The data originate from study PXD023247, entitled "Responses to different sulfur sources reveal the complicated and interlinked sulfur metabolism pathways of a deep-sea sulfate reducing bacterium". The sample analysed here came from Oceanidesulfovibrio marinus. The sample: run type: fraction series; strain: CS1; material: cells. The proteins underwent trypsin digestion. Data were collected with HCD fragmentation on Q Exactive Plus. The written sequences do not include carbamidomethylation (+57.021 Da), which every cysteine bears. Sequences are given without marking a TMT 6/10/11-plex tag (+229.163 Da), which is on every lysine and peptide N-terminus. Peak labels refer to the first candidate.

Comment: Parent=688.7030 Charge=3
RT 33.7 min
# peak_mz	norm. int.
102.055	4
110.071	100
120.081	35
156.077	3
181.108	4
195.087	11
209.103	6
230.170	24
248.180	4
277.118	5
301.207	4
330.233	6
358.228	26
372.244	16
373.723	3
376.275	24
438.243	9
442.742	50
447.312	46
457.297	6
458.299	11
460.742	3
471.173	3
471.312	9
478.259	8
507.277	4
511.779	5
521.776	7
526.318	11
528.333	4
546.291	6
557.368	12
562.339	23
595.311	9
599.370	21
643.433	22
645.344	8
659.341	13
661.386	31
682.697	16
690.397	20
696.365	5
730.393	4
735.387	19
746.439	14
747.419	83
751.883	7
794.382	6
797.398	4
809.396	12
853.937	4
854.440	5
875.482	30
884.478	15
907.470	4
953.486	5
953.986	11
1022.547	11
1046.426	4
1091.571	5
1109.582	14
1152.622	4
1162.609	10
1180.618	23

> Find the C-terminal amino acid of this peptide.
K, lysine.

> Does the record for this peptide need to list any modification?
No, none.

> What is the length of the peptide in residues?
Residues: 15.

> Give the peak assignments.
376.275: y1 +K, 447.312: y2 +A, 562.339: y3 +D, 690.397: y4 +Q, 747.419: y5 +G, 884.478: y6 +H, 442.742: y6++, 478.259: y7++ +A, 521.776: y8++ +S, 595.311: y9++ +F, 797.398: y13++, 853.937: y14++ +I, 358.228: b1 +Q, 471.312: b2 +I, 528.333: b3 +G, 599.370: b4 +A, 746.439: b5 +F, 875.482: b6 +E, 1022.547: b7 +F, 1109.582: b8 +S, 1180.618: b9 +A, 659.341: b10++ +H, 751.883: b12++ +GQ, 809.396: b13++ +D, 730.393: y5-NH3, 1091.571: b8-H2O, 1162.609: b9-H2O, 330.233: a1, 1152.622: a9, 682.697: precursor-H2O+++, 181.108: internal AH-CO, 195.087: internal HG, 209.103: internal AH, 277.118: internal FE, 102.055: Imm-E, 110.071: Imm-H, 120.081: Imm-F, 230.170: tag ion, 854.440: y14++ M+1

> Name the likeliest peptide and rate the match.
QIGAFEFSAHGQDAK - 99%